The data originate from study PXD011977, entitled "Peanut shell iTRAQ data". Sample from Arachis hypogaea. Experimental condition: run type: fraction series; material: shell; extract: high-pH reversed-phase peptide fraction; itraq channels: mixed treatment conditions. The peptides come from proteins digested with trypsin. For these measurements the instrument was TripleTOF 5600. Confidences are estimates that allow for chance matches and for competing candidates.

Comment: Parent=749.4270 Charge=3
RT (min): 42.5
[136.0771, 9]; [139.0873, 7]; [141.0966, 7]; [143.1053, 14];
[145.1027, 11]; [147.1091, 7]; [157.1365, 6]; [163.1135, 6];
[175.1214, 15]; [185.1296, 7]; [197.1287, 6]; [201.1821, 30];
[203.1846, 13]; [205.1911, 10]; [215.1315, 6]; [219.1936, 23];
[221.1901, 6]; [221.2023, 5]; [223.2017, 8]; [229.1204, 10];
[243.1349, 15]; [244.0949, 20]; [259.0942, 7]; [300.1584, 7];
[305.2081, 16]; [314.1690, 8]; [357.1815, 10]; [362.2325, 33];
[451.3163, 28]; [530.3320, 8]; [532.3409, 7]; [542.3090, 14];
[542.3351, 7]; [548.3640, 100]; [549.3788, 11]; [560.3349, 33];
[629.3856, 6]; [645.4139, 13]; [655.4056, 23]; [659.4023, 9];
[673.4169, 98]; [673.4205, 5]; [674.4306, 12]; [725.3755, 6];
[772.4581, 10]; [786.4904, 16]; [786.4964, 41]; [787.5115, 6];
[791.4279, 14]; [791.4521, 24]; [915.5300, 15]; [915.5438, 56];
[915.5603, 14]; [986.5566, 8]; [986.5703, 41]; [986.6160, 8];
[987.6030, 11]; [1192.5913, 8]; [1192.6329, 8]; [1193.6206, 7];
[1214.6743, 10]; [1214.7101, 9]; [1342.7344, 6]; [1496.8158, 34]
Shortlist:
#1 [iTRAQ8plex]-GPTLLEALDQINEPK[iTRAQ8plex] | 99%
Modified residues: an iTRAQ 8-plex tag on the N-terminus and an iTRAQ 8-plex tag on K15
Formula: C86[13C]14H168N24[15N]2O31
Monoisotopic mass: 2245.2779 Da
Explained intensity: 51%
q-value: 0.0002
Order taken from the database: P2-T3, L8-D9, N12-E13
Interpreted peaks:
[136.0771, 9] = none; [139.0873, 7] = none; [141.0966, 7] = none; [143.1053, 14] = none;
[145.1027, 11] = none; [147.1091, 7] = none; [157.1365, 6] = none; [163.1135, 6] = none;
[175.1214, 15] = none; [185.1296, 7] = AL internal; [197.1287, 6] = none; [201.1821, 30] = none;
[203.1846, 13] = none; [205.1911, 10] = none; [215.1315, 6] = none; [219.1936, 23] = none;
[221.1901, 6] = none; [221.2023, 5] = none; [223.2017, 8] = none; [229.1204, 10] = none;
[243.1349, 15] = LE internal; [244.0949, 20] = none; [259.0942, 7] = none; [300.1584, 7] = none;
[305.2081, 16] = none; [314.1690, 8] = LEA internal; [357.1815, 10] = none; [362.2325, 33] = b1+;
[451.3163, 28] = y1+; [530.3320, 8] = none; [532.3409, 7] = a3+; [542.3090, 14] = none;
[542.3351, 7] = none; [548.3640, 100] = y2+; [549.3788, 11] = none; [560.3349, 33] = b3+;
[629.3856, 6] = none; [645.4139, 13] = none; [655.4056, 23] = b4-H2O+; [659.4023, 9] = y3-H2O+;
[673.4169, 98] = b4+; [673.4205, 5] = none; [674.4306, 12] = none; [725.3755, 6] = none;
[772.4581, 10] = none; [786.4904, 16] = none; [786.4964, 41] = b5+; [787.5115, 6] = none;
[791.4279, 14] = none; [791.4521, 24] = y4+; [915.5300, 15] = none; [915.5438, 56] = b6+;
[915.5603, 14] = none; [986.5566, 8] = none; [986.5703, 41] = b7+; [986.6160, 8] = none;
[987.6030, 11] = none; [1192.5913, 8] = none; [1192.6329, 8] = none; [1193.6206, 7] = none;
[1214.6743, 10] = none; [1214.7101, 9] = b9+; [1342.7344, 6] = b10+; [1496.8158, 34] = none